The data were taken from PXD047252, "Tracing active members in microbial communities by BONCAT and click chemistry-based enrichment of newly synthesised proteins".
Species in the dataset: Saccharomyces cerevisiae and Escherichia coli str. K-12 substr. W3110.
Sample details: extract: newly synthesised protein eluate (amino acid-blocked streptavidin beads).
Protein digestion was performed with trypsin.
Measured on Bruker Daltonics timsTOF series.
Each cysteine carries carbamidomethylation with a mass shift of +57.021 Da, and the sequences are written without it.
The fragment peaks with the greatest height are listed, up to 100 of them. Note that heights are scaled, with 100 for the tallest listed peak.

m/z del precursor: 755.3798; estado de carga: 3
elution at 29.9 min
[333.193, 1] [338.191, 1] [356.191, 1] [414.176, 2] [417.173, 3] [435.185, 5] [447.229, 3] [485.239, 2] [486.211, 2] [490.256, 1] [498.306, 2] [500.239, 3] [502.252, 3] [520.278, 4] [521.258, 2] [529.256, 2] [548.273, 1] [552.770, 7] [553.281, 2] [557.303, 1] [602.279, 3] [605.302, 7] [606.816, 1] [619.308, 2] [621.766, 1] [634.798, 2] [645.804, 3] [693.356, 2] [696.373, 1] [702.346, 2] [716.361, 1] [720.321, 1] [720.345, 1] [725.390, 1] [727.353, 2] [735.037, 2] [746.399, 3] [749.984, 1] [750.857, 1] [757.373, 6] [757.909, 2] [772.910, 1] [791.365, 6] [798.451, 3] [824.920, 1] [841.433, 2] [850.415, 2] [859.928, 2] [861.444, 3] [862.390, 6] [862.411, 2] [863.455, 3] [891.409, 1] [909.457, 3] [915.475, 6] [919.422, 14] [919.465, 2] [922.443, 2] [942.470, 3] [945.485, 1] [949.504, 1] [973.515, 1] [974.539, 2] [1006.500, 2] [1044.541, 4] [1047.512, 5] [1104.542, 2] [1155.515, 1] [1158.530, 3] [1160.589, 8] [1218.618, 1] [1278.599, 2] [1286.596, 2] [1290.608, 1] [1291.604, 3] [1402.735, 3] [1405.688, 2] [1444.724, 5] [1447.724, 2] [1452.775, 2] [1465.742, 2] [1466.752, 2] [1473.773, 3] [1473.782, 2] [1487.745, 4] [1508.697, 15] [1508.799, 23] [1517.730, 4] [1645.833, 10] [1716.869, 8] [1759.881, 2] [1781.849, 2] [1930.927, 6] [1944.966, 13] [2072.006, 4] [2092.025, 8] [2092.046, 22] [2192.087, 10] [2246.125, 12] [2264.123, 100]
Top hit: ATFDLAKNLADGKGAADGTNWK
Certainty: 99%
PTMs: none | Formula: C99H154N28O33 | Mass error: -2.5 ppm | Explained intensity: 56% | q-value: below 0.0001 | Protein: D-galactose/methyl-galactoside binding periplasmic protein MglB (mglB, P0AEE5) | Position in protein: 287-308 | Observed mass: 2263.118 Da
What each peak is: y2 (333.193) | b4-H2O (417.173) | b4 (435.185) | y3 (447.229) | a5 (520.278) | b5 (548.273) | y11 2+ (552.770) | y5 (605.302) | b6 (619.308) | y13 2+ (645.804) | b14-NH3 2+ (693.356) | y14 2+ (702.346) | y6 (720.321) | y15-NH3 2+ (750.857) | b16 2+ (772.910) | y7 (791.365) | b18-NH3 2+ (850.415) | b8 (861.444) | y8 (862.411) | b19 2+ (909.457) | y18 2+ (915.475) | y9 (919.422) | b9 (974.539) | y10 (1047.512) | y11 (1104.542) | b11 (1160.589) | y13 (1290.608) | b14 (1402.735) | b15 (1473.773) | y15 (1517.730) | y16 (1645.833) | b18 (1716.869) | y19 (1944.966) | y20 (2092.046) | parent (2264.123)